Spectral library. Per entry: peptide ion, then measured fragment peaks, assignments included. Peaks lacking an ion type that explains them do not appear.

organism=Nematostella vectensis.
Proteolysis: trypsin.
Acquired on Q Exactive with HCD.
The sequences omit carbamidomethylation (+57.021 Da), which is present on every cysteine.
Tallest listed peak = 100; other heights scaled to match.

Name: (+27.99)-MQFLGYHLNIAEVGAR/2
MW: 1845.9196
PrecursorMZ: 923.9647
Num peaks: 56
129.066 5 int. GA
136.076 7 imm. Y
158.093 2 y1-17
160.043 11 b1
175.119 17 y1
223.155 2 int. HL-28
228.133 3 int. LN
251.151 5 int. HL
260.107 7 a2
270.091 6 b2-18
286.150 3 y3-17
288.101 100 b2
301.129 4 int. YH
303.177 18 y3
318.181 4 int. FLG
358.150 7 int. GYH
385.219 1 y4-17
402.246 26 y4
407.175 9 a3
417.159 3 b3-18
418.143 2 b3-17
435.169 67 b3
471.235 4 int. LGYH
531.291 10 y5
540.302 20 y10^2+
548.254 21 b4
587.268 4 b5-18
602.326 21 y6
605.275 30 b5
621.832 4 y11^2+
622.334 5 y11^2+ M+1
650.345 15 y12^2+
698.366 4 y13-17^2+
706.884 13 y13^2+
715.409 10 y7
768.343 2 b6
780.425 11 y14^2+
812.425 4 y8-17
829.452 40 y8
877.405 5 a7
905.392 18 b7
914.964 9 p-18^2+
915.458 19 p-17^2+
942.536 44 y9
1018.480 8 b8
1062.574 2 y10-17
1079.595 54 y10
1132.530 6 b9
1242.657 12 y11
1245.618 18 b10
1282.649 3 y12-17
1299.679 56 y12
1316.642 2 b11
1412.765 15 y13
1544.756 3 b13
1559.835 4 y14
Confidence: 0.85